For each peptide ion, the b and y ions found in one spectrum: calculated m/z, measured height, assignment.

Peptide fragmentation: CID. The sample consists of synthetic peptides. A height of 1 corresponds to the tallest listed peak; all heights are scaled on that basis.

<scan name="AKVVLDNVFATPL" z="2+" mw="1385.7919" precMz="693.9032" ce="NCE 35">
<mz>229.155 330.202 398.276 401.239 511.360 529.306 548.308 579.830 626.387 628.356 647.376 658.385 740.430 761.419 839.499 876.446 986.567 989.530 1057.604 1088.599 1158.652</mz>
<intensity>0.340 0.100 0.020 0.020 0.060 0.010 0.080 0.040 0.040 0.040 0.020 0.020 0.010 0.030 0.110 0.030 0.080 0.040 0.210 0.010 1.000</intensity>
<label>"y2" "y3" "b4" "y4" "b5" "b10^2" "y5" "b11^2" "b6" "b12^2" "y6" "y12^2" "b7" "y7" "b8" "y8" "b9" "y9" "b10" "y10" "b11"</label>
</scan>

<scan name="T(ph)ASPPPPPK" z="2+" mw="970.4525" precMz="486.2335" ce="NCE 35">
<mz>253.058 340.090 341.218 360.208 437.143 632.377 719.409</mz>
<intensity>0.070 0.160 0.020 0.040 1.000 0.370 0.010</intensity>
<label>"b2" "b3" "y3" "y7^2" "b4" "y6" "y7"</label>
</scan>

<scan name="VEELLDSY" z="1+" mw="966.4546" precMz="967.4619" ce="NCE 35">
<mz>358.161 384.140 471.245 497.224 584.329 610.308 699.356 739.351 786.388 868.393</mz>
<intensity>0.120 0.020 0.340 0.080 0.520 0.110 0.610 0.140 1.000 0.010</intensity>
<label>"b3" "y3" "b4" "y4" "b5" "y5" "b6" "y6" "b7" "y7"</label>
</scan>